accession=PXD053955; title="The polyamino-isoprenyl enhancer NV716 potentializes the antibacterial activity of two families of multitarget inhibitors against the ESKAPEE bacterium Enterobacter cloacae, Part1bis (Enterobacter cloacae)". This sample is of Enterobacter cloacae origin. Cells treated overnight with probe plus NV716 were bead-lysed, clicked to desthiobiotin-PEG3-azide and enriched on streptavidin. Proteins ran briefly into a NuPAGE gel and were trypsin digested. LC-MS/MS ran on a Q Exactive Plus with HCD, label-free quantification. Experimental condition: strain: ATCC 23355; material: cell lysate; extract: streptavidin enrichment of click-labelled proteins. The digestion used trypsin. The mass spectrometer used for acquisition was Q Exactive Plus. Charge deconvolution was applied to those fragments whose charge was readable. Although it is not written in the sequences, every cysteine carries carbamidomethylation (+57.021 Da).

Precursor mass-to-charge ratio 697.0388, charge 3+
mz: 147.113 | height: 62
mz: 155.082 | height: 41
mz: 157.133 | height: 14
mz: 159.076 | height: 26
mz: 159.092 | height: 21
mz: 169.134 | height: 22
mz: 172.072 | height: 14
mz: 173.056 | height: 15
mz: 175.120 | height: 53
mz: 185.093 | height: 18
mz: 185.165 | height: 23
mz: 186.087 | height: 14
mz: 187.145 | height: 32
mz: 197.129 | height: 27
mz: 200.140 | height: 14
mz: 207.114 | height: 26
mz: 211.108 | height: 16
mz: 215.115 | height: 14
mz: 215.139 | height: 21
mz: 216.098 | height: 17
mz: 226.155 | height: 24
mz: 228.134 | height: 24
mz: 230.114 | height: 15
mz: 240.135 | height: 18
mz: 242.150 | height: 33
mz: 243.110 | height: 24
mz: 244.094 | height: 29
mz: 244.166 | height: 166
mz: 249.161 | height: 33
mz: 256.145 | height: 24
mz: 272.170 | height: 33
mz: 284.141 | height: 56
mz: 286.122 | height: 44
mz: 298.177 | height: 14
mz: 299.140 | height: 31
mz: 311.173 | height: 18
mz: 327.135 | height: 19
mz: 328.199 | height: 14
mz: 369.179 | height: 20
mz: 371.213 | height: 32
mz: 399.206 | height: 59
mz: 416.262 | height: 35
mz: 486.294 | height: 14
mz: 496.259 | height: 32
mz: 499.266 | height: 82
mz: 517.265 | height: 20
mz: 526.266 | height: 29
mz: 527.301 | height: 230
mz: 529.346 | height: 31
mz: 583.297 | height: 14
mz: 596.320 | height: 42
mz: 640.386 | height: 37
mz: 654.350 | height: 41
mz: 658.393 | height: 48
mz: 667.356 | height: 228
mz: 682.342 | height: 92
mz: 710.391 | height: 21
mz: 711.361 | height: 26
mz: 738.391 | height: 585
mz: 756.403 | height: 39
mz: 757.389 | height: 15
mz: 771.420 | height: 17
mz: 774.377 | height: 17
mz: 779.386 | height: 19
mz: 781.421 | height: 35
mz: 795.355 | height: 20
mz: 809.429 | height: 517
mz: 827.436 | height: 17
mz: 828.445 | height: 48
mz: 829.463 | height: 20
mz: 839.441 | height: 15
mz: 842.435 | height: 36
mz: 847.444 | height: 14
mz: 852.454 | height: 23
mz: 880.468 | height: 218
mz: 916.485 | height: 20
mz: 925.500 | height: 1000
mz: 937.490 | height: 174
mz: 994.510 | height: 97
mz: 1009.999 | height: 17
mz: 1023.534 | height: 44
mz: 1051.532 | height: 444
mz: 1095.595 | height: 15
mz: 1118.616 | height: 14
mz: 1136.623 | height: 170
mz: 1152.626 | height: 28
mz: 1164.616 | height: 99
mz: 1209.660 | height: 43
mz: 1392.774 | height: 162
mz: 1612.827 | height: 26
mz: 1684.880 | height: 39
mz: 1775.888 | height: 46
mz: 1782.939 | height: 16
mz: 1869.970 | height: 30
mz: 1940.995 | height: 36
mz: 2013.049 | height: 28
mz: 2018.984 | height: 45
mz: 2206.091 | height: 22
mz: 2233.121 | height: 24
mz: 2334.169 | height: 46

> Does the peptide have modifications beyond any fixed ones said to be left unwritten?
No reportable modification.

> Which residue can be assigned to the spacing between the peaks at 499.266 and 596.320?
gap=97.054; residue=proline (P); residue mass=97.053

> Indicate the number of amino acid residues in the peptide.
22 residues in total.

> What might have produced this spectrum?
  RAEAAPAAAAGGGIPGMLPWPK (secure)

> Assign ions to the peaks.
y(1) (147.113), int. PG (155.082), imm(W) (159.092), int. GGG (172.072), int. AGG (186.087), y(3)-NH3^2 (207.114), y(2)-H2O (226.155), int. GGI (228.134), int. AAP (240.135), int. AGGG (243.110), y(2) (244.166), int. PW-CO (256.145), int. PW (284.141), int. PGM (286.122), int. AAPA (311.173), int. EAAP (369.179), int. IPGM (399.206), int. PGMLP (496.259), b(5) (499.266), b(13)-H2O^2 (517.265), b(13)^2 (526.266), y(4) (527.301), b(6) (596.320), y(5) (640.386), b(7) (667.356), int. PGMLPW (682.342), b(8) (738.391), y(6) (771.420), b(9) (809.429), y(7) (828.445), b(10) (880.468), y(8) (925.500), b(11) (937.490), b(12) (994.510), a(13) (1023.534), b(13) (1051.532), a(14) (1136.623), y(11) (1152.626), b(14) (1164.616), y(12) (1209.660)

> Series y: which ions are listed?
y1, y2, y4, y5, y6, y7, y8, y11 and y12.

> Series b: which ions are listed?
b5, b6, b7, b8, b9, b10, b11, b12, b13 and b14.